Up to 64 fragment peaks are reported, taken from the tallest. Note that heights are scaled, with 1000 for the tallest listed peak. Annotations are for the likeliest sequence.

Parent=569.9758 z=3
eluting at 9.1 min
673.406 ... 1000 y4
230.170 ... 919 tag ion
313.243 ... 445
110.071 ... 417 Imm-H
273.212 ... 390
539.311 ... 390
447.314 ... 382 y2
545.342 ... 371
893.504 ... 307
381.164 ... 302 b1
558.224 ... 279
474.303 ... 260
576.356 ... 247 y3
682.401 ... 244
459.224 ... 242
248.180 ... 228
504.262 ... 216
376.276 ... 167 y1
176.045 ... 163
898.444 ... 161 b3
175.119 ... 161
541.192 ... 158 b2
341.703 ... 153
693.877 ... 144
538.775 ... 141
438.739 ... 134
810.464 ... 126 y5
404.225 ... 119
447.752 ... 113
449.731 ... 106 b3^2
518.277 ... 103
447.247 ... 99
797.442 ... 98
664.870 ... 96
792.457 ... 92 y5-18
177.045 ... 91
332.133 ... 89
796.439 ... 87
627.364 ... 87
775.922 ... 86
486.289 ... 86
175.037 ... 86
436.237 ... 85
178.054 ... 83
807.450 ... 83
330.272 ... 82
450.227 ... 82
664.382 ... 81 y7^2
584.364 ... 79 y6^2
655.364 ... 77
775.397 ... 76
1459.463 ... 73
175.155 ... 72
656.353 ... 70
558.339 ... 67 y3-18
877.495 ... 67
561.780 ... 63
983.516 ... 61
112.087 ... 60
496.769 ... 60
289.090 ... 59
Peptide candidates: {"[TMT6plex]-C[Trioxidation]C[Carbamidomethyl]K[TMT6plex]HPEAK[TMT6plex]": "strong, 90%"}
Modified residues: a TMT 6/10/11-plex tag on the N-terminus, trioxidation on C1, carbamidomethylation on C2, a TMT 6/10/11-plex tag on K3 and a TMT 6/10/11-plex tag on K8; Error: +0.2 ppm; Matched intensity: 39%; Backbone bonds with an ion: 7 of 7; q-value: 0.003; Source protein: Albumin (ALB, P02768); Location: 461-468; Taxon: Homo sapiens; Observed mass: 1706.906 Da; Stretches of unproven order: none

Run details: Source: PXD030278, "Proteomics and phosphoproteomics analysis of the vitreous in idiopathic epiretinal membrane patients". Source organism: Homo sapiens. Cleavage enzyme: trypsin. Instrument used: Orbitrap Exploris 480. Fragmentation used: HCD.